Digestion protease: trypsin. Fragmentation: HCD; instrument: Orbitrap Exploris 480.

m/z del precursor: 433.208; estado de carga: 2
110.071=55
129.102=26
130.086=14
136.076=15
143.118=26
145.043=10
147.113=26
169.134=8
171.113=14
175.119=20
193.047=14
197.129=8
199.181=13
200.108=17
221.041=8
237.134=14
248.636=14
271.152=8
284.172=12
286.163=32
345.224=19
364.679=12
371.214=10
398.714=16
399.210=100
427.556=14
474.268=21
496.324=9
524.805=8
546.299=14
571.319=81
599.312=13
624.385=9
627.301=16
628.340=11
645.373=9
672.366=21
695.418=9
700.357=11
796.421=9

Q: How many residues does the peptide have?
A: Peptide length = 7 residues.

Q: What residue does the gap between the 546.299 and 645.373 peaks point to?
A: The step is 99.074; valine (V) has residue mass 99.068 and matches it.

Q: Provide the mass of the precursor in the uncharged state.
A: M = (m/z − 1.00728) × 2 = 864.401 Da.

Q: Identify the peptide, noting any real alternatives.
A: AC(mmts)VHVYK
Posterior probability: 95%
Alternative assignments: -

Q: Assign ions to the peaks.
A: {"y1 +K": 147.113, "y4 +HVY": 546.299, "y5 +V": 645.373, "b2 +AC(mmts)": 221.041, "y1-H2O": 129.102, "y1-NH3": 130.086, "y5-NH3": 628.340, "a2": 193.047, "immonium H": 110.071, "immonium Y": 136.076}
Further peaks fit a co-eluting peptide: RNQPMTPEAVR/3 at m/z 433.56, with y1 175.119, b2 271.152, y3 345.224, b3 399.210, y4 474.268, y5 571.319, b5 627.301, y6 672.366